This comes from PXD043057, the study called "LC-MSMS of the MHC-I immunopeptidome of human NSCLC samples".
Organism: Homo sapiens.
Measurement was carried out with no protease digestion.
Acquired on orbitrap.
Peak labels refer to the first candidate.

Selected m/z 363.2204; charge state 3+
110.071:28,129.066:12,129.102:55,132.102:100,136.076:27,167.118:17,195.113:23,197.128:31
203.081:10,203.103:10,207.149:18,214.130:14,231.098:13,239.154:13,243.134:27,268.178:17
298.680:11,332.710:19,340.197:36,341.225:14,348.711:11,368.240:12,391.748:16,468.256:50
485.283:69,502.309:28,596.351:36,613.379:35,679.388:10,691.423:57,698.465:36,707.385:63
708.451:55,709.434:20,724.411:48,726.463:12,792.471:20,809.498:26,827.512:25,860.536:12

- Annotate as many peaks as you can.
  132.102: y_1, 203.103: internal TE-CO, 231.098: internal TE, 243.134: y_2-H2O, 268.178: b_2-NH3, 298.680: b_5-NH3²⁺, 468.256: b_4-NH3, 485.283: b_4, 596.351: b_5-NH3, 613.379: b_5, 698.465: a_6, 708.451: b_6-H2O, 709.434: b_6-NH3, 726.463: b_6, 809.498: b_7-H2O, 827.512: b_7

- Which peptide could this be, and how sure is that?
  KRAEKLTEL, 99%

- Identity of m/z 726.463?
  The identity of the m/z 726.463 peak is b_6: the first 6 residues (KRAEKL), charge 1+.